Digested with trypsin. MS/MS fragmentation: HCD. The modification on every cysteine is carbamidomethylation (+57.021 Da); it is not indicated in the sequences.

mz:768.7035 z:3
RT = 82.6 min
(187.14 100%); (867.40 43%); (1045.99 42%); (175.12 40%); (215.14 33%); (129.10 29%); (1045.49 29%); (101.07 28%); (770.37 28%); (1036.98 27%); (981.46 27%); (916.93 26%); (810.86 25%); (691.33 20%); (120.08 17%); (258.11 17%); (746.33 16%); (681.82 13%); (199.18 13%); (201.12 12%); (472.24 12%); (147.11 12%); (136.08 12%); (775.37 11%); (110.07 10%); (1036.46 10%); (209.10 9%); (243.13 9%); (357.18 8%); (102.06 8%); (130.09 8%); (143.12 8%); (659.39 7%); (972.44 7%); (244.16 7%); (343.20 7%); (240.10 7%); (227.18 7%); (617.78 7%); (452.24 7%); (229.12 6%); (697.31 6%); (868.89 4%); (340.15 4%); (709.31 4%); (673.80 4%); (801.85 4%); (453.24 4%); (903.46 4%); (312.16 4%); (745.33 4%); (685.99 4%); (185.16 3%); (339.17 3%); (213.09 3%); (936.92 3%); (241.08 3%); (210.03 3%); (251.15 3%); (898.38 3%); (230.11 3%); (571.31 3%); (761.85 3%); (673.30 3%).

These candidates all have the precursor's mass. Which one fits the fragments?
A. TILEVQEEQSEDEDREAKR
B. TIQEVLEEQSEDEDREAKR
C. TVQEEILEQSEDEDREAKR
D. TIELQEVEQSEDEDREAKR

Answer: B
Matched b and y ions: 10 for A, 16 for B, 8 for C and 9 for D.

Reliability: 99%
Fragment ions: 175.12 = y1, 659.39 = y5, 903.46 = y7, 452.24 = y7^2, 617.78 = y10^2, 681.82 = y11^2, 746.33 = y12^2, 810.86 = y13^2, 867.40 = y14^2, 916.93 = y15^2, 981.46 = y16^2, 1045.49 = y17^2, 215.14 = b2, 343.20 = b3, 472.24 = b4, 571.31 = b5, 673.30 = y11-17^2, 801.85 = y13-18^2, 972.44 = y16-18^2, 1036.46 = y17-18^2, 1036.98 = y17-17^2, 187.14 = a2, 201.12 = internal EV-28, 229.12 = internal EV, 230.11 = internal QE-28, 240.10 = internal QE-18, 243.13 = internal LE, 258.11 = internal QE, 339.17 = internal QEV-18, 357.18 = internal QEV, 101.07 = Q immonium, 102.06 = E immonium, 673.80 = y11-17^2+i, 1045.99 = y17^2+i